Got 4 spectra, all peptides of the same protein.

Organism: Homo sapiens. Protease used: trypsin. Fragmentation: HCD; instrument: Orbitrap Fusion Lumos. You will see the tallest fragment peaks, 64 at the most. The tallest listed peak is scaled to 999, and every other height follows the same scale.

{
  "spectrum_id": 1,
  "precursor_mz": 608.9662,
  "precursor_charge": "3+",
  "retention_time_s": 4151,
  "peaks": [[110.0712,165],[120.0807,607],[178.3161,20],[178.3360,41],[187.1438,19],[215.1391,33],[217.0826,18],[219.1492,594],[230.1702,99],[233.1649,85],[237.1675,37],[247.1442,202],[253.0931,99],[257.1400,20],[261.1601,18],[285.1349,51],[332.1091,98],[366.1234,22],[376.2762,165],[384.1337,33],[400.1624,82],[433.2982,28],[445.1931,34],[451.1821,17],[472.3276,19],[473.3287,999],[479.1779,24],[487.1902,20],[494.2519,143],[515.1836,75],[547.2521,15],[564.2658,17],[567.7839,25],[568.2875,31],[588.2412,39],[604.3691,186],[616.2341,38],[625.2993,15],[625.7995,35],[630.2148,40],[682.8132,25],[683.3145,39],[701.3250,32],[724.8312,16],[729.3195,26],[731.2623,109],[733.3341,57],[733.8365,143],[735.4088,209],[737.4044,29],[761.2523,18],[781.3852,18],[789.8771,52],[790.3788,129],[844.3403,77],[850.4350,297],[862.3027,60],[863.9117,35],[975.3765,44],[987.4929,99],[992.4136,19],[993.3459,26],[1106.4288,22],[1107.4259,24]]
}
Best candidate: VFITDDFHDMMPK[TMT6plex] (prob. 99%)
Peak identities:
y1: 376.2762
y2: 473.3287
y2++: 237.1675
y3: 604.3691
y4: 735.4088
y5: 850.4350
y6: 987.4929
y6++: 494.2519
y7++: 567.7839
y8++: 625.2993
y9++: 682.8132
y10++: 733.3341
y11++: 789.8771
b2: 247.1442
a2: 219.1492
internal IT-CO: 187.1438
internal IT: 215.1391
internal TD: 217.0826
internal FI-CO: 233.1649
internal HD: 253.0931
internal FH-CO: 257.1400
internal FI: 261.1601
internal FH: 285.1349
internal TDD: 332.1091
internal HDM: 384.1337
internal DFH: 400.1624
internal ITDD: 445.1931
internal TDDF: 479.1779
immonium H: 110.0712
immonium F: 120.0807
intact tag: 230.1702
y7++ isotope: 568.2875
y9++ isotope: 683.3145

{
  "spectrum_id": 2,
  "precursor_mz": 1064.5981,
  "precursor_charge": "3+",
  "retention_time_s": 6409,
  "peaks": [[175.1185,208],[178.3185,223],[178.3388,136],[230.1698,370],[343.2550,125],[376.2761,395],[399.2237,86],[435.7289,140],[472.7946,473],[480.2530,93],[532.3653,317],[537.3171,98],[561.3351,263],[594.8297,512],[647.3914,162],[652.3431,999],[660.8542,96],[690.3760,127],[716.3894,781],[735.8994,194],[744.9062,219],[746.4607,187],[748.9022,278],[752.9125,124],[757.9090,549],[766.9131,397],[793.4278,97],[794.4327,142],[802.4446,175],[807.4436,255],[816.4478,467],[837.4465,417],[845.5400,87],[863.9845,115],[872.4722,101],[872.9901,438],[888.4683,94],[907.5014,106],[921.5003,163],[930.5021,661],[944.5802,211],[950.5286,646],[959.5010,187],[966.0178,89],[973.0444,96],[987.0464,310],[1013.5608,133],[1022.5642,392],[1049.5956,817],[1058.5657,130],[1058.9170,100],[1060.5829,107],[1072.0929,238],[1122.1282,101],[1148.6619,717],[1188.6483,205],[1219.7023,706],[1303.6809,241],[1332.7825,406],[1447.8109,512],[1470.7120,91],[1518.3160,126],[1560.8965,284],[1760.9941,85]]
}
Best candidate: IK[TMT6plex]EDEDDK[TMT6plex]TVLDLAVVLFETATLR (prob. 99%)
Peak identities:
y1: 175.1185
y5: 561.3351
y6: 690.3760
y7: 837.4465
y8: 950.5286
y9: 1049.5956
y10: 1148.6619
y11: 1219.7023
y12: 1332.7825
y13: 1447.8109
y14: 1560.8965
b8++: 716.3894
b9++: 766.9131
b10++: 816.4478
b11++: 872.9901
b12++: 930.5021
b13++: 987.0464
b14++: 1022.5642
b15++: 1072.0929
b9-H2O++: 757.9090
b10-H2O++: 807.4436
b11-H2O++: 863.9845
b12-H2O++: 921.5003
b14-H2O++: 1013.5608
precursor-NH3+++: 1058.9170
internal DLAV: 399.2237
intact tag: 230.1698

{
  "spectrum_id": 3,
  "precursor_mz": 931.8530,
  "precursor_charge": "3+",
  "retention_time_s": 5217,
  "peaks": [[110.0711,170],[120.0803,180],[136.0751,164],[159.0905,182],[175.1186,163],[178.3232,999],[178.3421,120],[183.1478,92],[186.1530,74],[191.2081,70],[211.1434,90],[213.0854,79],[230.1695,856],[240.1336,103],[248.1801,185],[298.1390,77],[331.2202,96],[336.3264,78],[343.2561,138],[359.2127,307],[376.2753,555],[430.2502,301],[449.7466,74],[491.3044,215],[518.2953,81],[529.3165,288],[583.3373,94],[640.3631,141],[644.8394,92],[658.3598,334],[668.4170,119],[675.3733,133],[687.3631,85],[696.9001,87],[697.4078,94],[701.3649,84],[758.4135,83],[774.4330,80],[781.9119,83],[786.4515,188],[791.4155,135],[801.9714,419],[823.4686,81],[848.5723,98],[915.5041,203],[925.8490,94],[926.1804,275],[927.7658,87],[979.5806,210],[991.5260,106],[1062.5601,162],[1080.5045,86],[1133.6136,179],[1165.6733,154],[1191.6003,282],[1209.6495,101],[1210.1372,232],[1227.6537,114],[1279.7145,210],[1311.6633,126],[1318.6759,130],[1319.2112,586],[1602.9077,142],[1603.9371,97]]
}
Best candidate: EAVEK[TMT6plex]EFEPLLNWMK[TMT6plex]DK[TMT6plex] (prob. 99%)
Peak identities:
y1: 376.2753
y2: 491.3044
y3: 848.5723
y4: 979.5806
y5: 1165.6733
y5++: 583.3373
y6: 1279.7145
y6++: 640.3631
y7++: 696.9001
y9: 1602.9077
y9++: 801.9714
b5: 786.4515
b6: 915.5041
b7: 1062.5601
b8: 1191.6003
b9++: 644.8394
b10++: 701.3649
b16++: 1209.6495
b6-NH3++: 449.7466
precursor-H2O+++: 925.8490
precursor-NH3+++: 926.1804
immonium F: 120.0803
immonium W: 159.0905
intact tag: 230.1695
y7++ isotope: 697.4078

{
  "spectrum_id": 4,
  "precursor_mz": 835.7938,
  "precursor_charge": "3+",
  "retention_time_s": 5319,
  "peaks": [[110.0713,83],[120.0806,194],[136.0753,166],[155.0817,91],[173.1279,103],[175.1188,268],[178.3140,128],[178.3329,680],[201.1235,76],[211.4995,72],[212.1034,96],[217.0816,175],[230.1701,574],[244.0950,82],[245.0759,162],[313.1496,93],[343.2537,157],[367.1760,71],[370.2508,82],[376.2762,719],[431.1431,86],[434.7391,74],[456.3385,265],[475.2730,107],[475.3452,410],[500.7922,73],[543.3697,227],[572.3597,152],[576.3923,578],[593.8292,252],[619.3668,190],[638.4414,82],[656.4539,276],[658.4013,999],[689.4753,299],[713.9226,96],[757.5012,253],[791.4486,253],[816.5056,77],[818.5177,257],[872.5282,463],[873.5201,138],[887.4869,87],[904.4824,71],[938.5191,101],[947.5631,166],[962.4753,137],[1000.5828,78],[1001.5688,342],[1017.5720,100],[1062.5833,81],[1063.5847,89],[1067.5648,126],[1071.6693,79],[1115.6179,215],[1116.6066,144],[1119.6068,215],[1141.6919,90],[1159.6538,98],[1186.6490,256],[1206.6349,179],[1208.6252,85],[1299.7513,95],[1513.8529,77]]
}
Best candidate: [TMT6plex]-LISLTDENALSGN[Deamidated]EELTVK[TMT6plex] (prob. 99%)
Peak identities:
y1: 376.2762
y2: 475.3452
y3: 576.3923
y4: 689.4753
y5: 818.5177
y6: 947.5631
y7: 1062.5833
y8: 1119.6068
y9: 1206.6349
b1: 343.2537
b2: 456.3385
b3: 543.3697
b4: 656.4539
b5: 757.5012
b6: 872.5282
b7: 1001.5688
b8: 1115.6179
b9: 1186.6490
b4-H2O: 638.4414
internal IS-CO: 173.1279
internal IS: 201.1235
internal TD: 217.0816
internal EN: 244.0950
internal DE: 245.0759
internal GN[Deamidated]EE: 431.1431
intact tag: 230.1701
y7 isotope: 1063.5847

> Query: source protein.
Endoplasmin (HSP90B1, P14625).

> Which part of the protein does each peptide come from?
LISLTDENALSGNEELTVK (117-135), VFITDDFHDMMPK (416-428), EAVEKEFEPLLNWMKDK (609-625), IKEDEDDKTVLDLAVVLFETATLR (701-724).

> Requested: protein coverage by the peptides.
The coverage comes to 73 of 803 residues, or 9%.